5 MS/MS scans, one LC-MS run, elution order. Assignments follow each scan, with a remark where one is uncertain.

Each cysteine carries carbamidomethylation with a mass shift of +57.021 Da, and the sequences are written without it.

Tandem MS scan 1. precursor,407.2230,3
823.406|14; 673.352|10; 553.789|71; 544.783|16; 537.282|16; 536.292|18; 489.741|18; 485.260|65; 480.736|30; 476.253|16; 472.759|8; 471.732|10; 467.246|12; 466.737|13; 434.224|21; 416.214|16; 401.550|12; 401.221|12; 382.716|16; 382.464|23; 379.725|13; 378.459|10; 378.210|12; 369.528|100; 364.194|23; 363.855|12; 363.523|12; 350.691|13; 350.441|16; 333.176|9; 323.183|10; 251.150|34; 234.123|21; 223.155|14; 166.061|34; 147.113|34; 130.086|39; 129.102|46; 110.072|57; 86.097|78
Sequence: IHERIHTGEK (55%) or LHQ[Deamidated]RIHTGEK (15%) or IHQ[Deamidated]RIHTGEK (10%) or LHQ[Deamidated]RLHTGEK (10%)
Ion assignments, assuming the first: imm(L/I) 86.097, imm(H) 110.072, y1-H2O 129.102, y1-NH3 130.086, y1 147.113, a2 223.155, b2 251.150, y3 333.176, y9+++ 369.528, prec-H2O+++ 401.221, prec-NH3+++ 401.550, y4-H2O 416.214, y4 434.224, b8++ 472.759, y8-H2O++ 476.253, y8++ 485.260, b4 536.292, b9++ 537.282, y9-H2O++ 544.783, y9++ 553.789

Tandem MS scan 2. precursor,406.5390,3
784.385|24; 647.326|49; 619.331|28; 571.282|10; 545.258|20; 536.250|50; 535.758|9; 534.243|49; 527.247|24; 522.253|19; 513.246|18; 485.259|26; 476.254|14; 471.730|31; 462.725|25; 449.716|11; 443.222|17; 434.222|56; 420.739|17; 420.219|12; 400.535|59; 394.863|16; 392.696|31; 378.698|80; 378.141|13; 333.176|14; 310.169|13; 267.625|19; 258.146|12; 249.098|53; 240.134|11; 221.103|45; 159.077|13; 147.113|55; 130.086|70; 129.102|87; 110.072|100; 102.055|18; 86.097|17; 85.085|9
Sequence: [Gln->pyro-Glu]-QHERIHTGEK (99%)
Modified residues: cyclisation to pyroglutamate on the N-terminus
Chemical formula: C51H80N18O17
Precursor mass error: +0.2 ppm
Ion assignments: imm(L/I) 86.097, imm(E) 102.055, imm(H) 110.072, y1-H2O 129.102, y1-NH3 130.086, y1 147.113, internal TG 159.077, a2 221.103, b2 249.098, y2-H2O 258.146, b4++ 267.625, y3 333.176, b3 378.141, b6++ 392.696, prec-H2O+++ 400.535, y7++ 420.739, y4 434.222, b7++ 443.222, b8-H2O++ 462.725, b8++ 471.730, y8-H2O++ 476.254, y8++ 485.259, b9-H2O++ 527.247, b4 534.243, b9++ 536.250, y5 571.282, a5 619.331, b5 647.326, b6 784.385

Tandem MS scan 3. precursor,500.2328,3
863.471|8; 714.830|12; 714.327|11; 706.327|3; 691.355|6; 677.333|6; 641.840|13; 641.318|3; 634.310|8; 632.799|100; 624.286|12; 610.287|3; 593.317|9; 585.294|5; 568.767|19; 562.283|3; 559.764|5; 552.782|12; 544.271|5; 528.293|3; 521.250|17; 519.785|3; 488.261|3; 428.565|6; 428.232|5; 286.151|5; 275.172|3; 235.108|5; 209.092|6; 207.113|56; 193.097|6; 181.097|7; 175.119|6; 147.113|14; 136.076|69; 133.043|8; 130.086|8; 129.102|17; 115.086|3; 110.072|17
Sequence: AYCERQGLSMRQ (90%)
Modified residues: only the fixed ones
Chemical formula: C60H99N21O20S2
Precursor mass error: -3.4 ppm
Ion assignments: imm(C(cam)) 133.043, imm(Y) 136.076, a2 207.113, b2 235.108, y2-NH3 286.151, y8++ 488.261, y4 521.250, y9-NH3++ 544.271, y9++ 552.782, y10-NH3++ 624.286, y10++ 632.799, y6 691.355, y11++ 714.327, y11++ isotope 714.830

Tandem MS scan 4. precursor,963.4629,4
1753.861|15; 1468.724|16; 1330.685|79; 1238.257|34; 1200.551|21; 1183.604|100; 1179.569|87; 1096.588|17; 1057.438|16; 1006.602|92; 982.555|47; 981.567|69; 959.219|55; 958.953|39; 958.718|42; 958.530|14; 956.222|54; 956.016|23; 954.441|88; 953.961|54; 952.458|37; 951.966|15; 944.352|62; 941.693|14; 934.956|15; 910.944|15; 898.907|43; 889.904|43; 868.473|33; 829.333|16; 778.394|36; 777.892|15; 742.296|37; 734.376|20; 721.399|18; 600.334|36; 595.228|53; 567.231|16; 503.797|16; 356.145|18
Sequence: FISDYVDTYHAAALRGKCN[Deamidated]ISHFSDIFAAREFK (50%) or FISDYVDTYHAAALRGKCNISHFSDIFAAREFK isolated at M+1 (40%)
Taxon: Homo sapiens
Ion assignments, assuming the first: y6 721.399, y12++ 734.376, y13++ 777.892, y7 868.473, prec-NH3++++ 959.219, y8 981.567, y9 1096.588, y10 1183.604, y11 1330.685

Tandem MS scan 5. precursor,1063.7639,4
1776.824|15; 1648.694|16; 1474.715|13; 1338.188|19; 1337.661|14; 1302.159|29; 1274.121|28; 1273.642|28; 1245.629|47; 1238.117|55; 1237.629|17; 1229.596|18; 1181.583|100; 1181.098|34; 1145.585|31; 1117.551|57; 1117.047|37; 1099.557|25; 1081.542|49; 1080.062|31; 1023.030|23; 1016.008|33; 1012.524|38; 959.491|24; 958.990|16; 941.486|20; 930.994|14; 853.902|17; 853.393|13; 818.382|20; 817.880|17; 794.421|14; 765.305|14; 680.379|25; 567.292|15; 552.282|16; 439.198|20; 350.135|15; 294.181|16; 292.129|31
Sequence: KGYAFINFASFDASDAAIEAMNGQYLCNRPITVSYAFK isolated at M+1 (90%)
Modified residues: only the fixed ones
Chemical formula: C193H284N48O57S2
Taxon: Homo sapiens
Ion assignments: internal QY 292.129, y2 294.181, internal SFD 350.135, internal GYAF 439.198, b5 567.292, b6 680.379, b7 794.421, b15++ 817.880, b15++ isotope 818.382, b16++ 853.393, b16++ isotope 853.902, b8 941.486, y16++ 958.990, y16++ isotope 959.491, b9 1012.524, y17++ 1016.008, y18++ 1081.542, b10 1099.557, y19++ 1117.047, y19++ isotope 1117.551, y20++ 1181.583, b11-NH3 1229.596, y21++ 1238.117, y22++ 1273.642, b17 1776.824

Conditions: Source organism: Homo sapiens. Dissociation method: HCD.